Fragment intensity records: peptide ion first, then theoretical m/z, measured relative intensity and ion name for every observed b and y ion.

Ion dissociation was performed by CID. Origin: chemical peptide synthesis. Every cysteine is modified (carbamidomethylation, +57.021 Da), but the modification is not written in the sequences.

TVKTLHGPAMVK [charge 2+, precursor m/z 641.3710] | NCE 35
[201.1234] 22 b2
[246.1812] 44 y2
[329.2183] 38 b3
[369.2189] 10 b7++
[370.1996] 22 y7++
[377.2217] 40 y3
[426.7416] 15 y8++
[430.2660] 96 b4
[448.2588] 15 y4
[453.2638] 21 b9++
[477.2655] 26 y9++
[518.7841] 95 b10++
[541.3130] 999 y10++
[543.3501] 139 b5
[545.3116] 127 y5
[568.3182] 237 b11++
[590.8472] 42 y11++
[602.3331] 559 y6
[680.4090] 326 b6
[737.4304] 82 b7
[739.3920] 508 y7
[834.4832] 22 b8
[852.4760] 258 y8
[905.5203] 57 b9
[953.5237] 454 y9
[1036.5608] 122 b10
[1081.6187] 129 y10
[1135.6293] 188 b11
[1180.6871] 1 y11

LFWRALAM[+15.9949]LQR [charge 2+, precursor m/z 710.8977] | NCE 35
[261.1598] 149 b2
[303.1775] 166 y2
[337.6923] 11 b5++
[374.2127] 44 y6++
[394.2343] 8 b6++
[416.2616] 300 y3
[447.2391] 286 b3
[487.7818] 119 y8++
[503.2706] 207 b8++
[559.8126] 270 b9++
[563.2970] 410 y4
[580.8215] 518 y9++
[603.3401] 755 b4
[634.3341] 488 y5
[654.3557] 311 y10++
[674.3773] 462 b5
[747.4182] 403 y6
[787.4614] 656 b6
[818.4553] 709 y7
[858.4985] 547 b7
[974.5564] 35 y8
[1005.5339] 370 b8
[1118.6179] 311 b9
[1160.6357] 170 y9
[1246.6765] 999 b10

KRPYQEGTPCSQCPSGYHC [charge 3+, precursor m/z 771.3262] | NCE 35
[240.0890] 6 y3++
[273.1634] 10 b4++
[285.2033] 46 b2
[312.1158] 4 y5++
[316.1074] 97 y2
[337.1927] 4 b5++
[360.6421] 16 y6++
[382.2561] 5 b3
[401.7140] 8 b6++
[430.2247] 19 b7++
[440.6575] 37 y7++
[479.1707] 22 y3
[480.7485] 100 b8++
[504.6867] 6 y8++
[529.2749] 30 b9++
[536.1922] 65 y4
[545.3195] 29 b4
[548.2028] 16 y9++
[609.2902] 89 b10++
[623.2242] 77 y5
[628.2181] 58 y10++
[652.8062] 96 b11++
[673.3780] 358 b5
[676.7444] 999 y11++
[716.8355] 288 b12++
[720.2770] 704 y6
[727.2683] 102 y12++
[796.8508] 306 b13++
[802.4206] 111 b6
[820.3004] 16 y14++
[845.3773] 31 b14++
[859.4421] 58 b7
[880.3076] 310 y7
[884.3297] 25 y15++
[888.8932] 65 b15++
[917.4040] 116 b16++
[960.4897] 315 b8
[965.8613] 10 y16++
[998.9357] 318 b17++
[1008.3662] 34 y8
[1014.3877] 170 y17++
[1057.5425] 10 b9
[1067.4651] 377 b18++
[1092.4382] 53 y18++
[1095.3982] 158 y9
[1217.5731] 12 b10
[1255.4288] 40 y10
[1304.6052] 10 b11
[1352.4817] 194 y11
[1432.6638] 19 b12
[1453.5293] 4 y12
[1510.5508] 11 y13
[1592.6945] 3 b13
[1639.5934] 1 y14

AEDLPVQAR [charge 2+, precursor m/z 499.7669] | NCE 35
[175.1190] 7 y1
[201.0870] 129 b2
[237.1452] 4 y4++
[246.1561] 30 y2
[285.6715] 19 y5++
[316.1139] 219 b3
[342.2136] 10 y6++
[374.2146] 34 y3
[399.7271] 17 y7++
[429.1980] 466 b4
[464.2484] 11 y8++
[473.2831] 21 y4
[526.2507] 12 b5
[570.3358] 999 y5
[625.3192] 21 b6
[683.4199] 92 y6
[753.3777] 23 b7
[798.4468] 363 y7
[824.4149] 13 b8
[927.4894] 1 y8

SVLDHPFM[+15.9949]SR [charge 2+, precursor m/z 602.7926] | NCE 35
[175.1190] 11 y1
[187.1077] 51 b2
[262.1510] 23 y2
[276.6425] 1 b5++
[300.1918] 24 b3
[325.1689] 2 b6++
[327.1574] 44 y5++
[395.6869] 874 y6++
[409.1864] 27 y3
[415.2187] 117 b4
[453.2003] 131 y7++
[472.2207] 25 b8++
[509.7424] 524 y8++
[515.7368] 9 b9++
[552.2776] 387 b5
[556.2548] 66 y4
[559.2766] 58 y9++
[649.3304] 17 b6
[653.3076] 999 y5
[790.3665] 252 y6
[796.3988] 24 b7
[905.3934] 134 y7
[943.4342] 27 b8
[1018.4775] 62 y8
[1030.4662] 19 b9
[1117.5459] 1 y9